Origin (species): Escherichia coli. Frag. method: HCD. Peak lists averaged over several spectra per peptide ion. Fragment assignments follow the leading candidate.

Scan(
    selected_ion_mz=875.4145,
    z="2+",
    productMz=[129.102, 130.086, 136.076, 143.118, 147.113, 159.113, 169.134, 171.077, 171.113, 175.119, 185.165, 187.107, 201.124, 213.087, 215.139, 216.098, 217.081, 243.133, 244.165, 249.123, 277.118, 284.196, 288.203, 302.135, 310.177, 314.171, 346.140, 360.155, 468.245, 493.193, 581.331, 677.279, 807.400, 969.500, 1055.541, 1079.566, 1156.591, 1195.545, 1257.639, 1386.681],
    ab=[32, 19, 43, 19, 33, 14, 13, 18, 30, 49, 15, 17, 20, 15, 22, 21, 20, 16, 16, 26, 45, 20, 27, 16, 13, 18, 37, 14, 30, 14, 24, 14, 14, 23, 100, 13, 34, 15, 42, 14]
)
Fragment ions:
- 147.11: y_1
- 310.18: y_2
- 468.25: y_4
- 581.33: y_5
- 1055.54: y_9
- 1156.59: y_10
- 1257.64: y_11
- 1386.68: y_12
- 217.08: b_2
- 493.19: b_4
- 129.10: y_1-18
- 130.09: y_1-17
- 346.14: b_3-18
- 677.28: b_6-18
- 201.12: internal LS
- 213.09: internal PD
- 249.12: internal TF
- 277.12: internal FE
- 136.08: imm. Y
Proposed sequence: N(deam)TFETTPDYVLSAYK
Assignment confidence: 0.99
Modified residues: deamidation on N1 | Order not shown by the fragments: N1-T2, P7-V10, S12-A13